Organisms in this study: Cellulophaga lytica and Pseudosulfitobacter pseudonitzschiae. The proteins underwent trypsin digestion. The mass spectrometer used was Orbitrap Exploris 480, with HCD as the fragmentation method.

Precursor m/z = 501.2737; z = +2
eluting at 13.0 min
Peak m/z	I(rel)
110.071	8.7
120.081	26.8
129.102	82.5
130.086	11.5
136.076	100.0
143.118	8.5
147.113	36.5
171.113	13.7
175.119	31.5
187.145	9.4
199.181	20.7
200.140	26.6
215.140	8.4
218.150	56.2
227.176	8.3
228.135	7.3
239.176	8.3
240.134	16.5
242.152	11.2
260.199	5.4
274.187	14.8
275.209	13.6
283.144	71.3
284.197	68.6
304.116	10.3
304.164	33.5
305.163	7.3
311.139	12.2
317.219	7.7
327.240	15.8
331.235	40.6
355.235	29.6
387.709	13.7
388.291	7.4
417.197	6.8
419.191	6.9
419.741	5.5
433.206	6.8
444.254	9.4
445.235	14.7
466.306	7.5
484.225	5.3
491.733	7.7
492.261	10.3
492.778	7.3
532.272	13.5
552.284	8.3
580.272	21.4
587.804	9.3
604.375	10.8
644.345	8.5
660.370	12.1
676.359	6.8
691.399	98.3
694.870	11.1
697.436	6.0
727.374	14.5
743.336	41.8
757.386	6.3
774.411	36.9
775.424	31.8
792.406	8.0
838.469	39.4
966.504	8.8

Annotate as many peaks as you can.
imm(Y): 136.076
y(6)+: 691.399
y(1)-H2O+: 129.102
a(2)+: 283.144
y(7)+: 838.469
y(1)+: 147.113
imm(F): 120.081
y(2)+: 275.209
b(2)+: 311.139
y(1)-NH3+: 130.086
y(5)+: 604.375
p-H2O++: 492.261
int SSE: 304.116
y(3)+: 388.291
int SSEI: 417.197
y(7)++: 419.741

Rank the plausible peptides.
1. YFSSEIKK: strong, 90%

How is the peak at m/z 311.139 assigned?
The ion b(2)+ accounts for m/z 311.139: the first 2 residues (YF), charge 1+.

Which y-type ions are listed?
y1, y2, y3, y5, y6 and y7.